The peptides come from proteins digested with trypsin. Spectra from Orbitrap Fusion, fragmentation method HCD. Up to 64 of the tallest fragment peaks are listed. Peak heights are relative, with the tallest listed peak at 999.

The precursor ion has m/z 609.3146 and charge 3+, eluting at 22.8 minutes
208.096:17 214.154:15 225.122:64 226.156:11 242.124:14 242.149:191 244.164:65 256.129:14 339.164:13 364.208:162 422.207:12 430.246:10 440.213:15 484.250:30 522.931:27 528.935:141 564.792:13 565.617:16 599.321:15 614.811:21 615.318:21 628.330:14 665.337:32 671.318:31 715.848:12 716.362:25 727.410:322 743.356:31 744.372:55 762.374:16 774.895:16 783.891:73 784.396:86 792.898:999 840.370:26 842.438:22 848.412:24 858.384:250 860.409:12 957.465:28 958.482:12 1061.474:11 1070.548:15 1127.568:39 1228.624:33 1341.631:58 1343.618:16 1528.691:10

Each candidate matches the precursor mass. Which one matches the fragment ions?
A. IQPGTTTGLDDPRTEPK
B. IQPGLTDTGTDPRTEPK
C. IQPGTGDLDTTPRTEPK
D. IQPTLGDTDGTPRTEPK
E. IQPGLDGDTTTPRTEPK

A; IQPGTTTGLDDPRTEPK.

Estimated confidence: 99%
Peak labels: {"244.164": "y(2)", "727.410": "y(6)", "364.208": "y(6)++", "842.438": "y(7)", "957.465": "y(8)", "1070.548": "y(9)", "1127.568": "y(10)", "1228.624": "y(11)", "614.811": "y(11)++", "665.337": "y(12)++", "744.372": "y(14)++", "792.898": "y(15)++", "528.935": "y(15)+++", "242.149": "b(2)", "226.156": "y(2)-H2O", "783.891": "y(15)-H2O++", "848.412": "y(16)-NH3++", "225.122": "b(2)-NH3", "214.154": "a(2)", "256.129": "internal-PGT", "484.250": "internal-PRTE", "615.318": "y(11)++ iso1", "784.396": "y(15)-H2O++ iso1"}